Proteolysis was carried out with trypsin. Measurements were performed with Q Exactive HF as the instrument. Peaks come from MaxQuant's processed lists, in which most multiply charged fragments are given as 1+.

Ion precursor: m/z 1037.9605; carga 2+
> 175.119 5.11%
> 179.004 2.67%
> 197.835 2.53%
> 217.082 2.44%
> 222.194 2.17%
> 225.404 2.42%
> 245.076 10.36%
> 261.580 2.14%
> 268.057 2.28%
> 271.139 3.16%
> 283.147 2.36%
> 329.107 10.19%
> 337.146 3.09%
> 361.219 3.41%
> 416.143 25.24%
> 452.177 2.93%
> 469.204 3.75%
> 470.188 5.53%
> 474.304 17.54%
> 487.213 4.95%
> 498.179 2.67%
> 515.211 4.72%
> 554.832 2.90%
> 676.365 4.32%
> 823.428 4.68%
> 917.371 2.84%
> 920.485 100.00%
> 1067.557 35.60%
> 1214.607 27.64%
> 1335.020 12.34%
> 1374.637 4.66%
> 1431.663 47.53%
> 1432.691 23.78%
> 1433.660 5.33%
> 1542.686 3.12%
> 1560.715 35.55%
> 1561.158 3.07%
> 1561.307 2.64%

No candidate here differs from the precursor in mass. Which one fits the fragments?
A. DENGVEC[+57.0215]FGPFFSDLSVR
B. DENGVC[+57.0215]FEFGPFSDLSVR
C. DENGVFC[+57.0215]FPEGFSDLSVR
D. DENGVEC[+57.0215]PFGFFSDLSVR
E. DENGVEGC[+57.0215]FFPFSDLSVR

DENGVEGC[+57.0215]FFPFSDLSVR, labeled E.

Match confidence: 99%
Annotation: 175.119 (y1); 217.082 (a2); 245.076 (b2); 271.139 (internal NGV); 361.219 (y3); 416.143 (b4); 474.304 (y4); 487.213 (a5); 498.179 (b5-NH3); 515.211 (b5); 676.365 (y6); 823.428 (y7); 920.485 (y8); 1067.557 (y9); 1214.607 (y10); 1374.637 (y11); 1431.663 (y12); 1542.686 (y13-H2O); 1560.715 (y13)